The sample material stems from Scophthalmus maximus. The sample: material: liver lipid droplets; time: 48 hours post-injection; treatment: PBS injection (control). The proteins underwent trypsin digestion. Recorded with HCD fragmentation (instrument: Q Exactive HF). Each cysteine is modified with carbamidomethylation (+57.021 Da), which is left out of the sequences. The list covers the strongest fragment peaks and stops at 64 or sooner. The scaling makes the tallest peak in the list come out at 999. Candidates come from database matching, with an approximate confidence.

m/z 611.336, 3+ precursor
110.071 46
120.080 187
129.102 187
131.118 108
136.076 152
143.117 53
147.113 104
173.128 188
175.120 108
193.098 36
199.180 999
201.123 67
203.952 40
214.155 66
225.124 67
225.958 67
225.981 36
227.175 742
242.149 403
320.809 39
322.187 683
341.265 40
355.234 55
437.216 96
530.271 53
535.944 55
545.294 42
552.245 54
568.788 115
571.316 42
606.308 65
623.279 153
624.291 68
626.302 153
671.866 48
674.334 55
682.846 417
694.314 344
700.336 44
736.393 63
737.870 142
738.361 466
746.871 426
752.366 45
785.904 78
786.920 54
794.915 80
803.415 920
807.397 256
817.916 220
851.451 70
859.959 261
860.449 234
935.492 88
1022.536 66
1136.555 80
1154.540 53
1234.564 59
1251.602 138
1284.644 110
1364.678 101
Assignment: ILLQIDNSKLAADDFR - firm
Modifications: none
Calculated mass: 1830.9840 Da
Matched intensity: 76%
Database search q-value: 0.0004
Neutral mass: 1830.986 Da
Order not shown by the fragments: none
Fragment ions: {"120.080": "imm F", "175.120": "y1", "199.180": "a2", "214.155": "internal LQ-CO", "227.175": "b2", "242.149": "internal LQ", "322.187": "y2", "355.234": "internal LLQ", "437.216": "y3", "535.944": "y14+++", "552.245": "y4", "568.788": "y10++", "623.279": "y5", "626.302": "y11++", "674.334": "y12-NH3++", "682.846": "y12++", "694.314": "y6", "737.870": "y13-H2O++", "738.361": "y13-NH3++", "746.871": "y13++", "794.915": "y14-NH3++", "803.415": "y14++", "807.397": "y7", "851.451": "y15-NH3++", "859.959": "y15++", "935.492": "y8", "1022.536": "y9", "1136.555": "y10", "1234.564": "y11-NH3", "1251.602": "y11", "1364.678": "y12"}